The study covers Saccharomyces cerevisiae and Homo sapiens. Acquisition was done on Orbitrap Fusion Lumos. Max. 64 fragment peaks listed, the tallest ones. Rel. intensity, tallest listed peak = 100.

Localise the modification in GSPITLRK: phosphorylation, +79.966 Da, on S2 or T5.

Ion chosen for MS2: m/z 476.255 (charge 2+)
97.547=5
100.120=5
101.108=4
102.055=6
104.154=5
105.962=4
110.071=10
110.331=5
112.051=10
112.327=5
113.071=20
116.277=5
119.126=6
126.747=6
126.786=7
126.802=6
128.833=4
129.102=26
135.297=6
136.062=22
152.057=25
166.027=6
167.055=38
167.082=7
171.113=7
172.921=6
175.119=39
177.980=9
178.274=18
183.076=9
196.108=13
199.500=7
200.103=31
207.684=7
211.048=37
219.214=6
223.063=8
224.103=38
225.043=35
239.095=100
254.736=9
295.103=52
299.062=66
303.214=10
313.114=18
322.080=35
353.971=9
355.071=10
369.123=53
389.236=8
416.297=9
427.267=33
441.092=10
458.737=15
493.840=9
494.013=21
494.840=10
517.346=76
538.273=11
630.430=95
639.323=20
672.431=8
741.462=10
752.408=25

The assignment to S2 agrees with b3 at 322.080, y4 at 517.346 and y5 at 630.430, while the assignment to T5 does not. Assigned site S2: GS(ph)PITLRK.

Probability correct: 99%
Peak annotations:
  101.108 immonium K
  129.102 y1-18
  224.103 b3-98
  303.214 y2
  322.080 b3
  416.297 y3
  427.267 p-98^2
  517.346 y4
  630.430 y5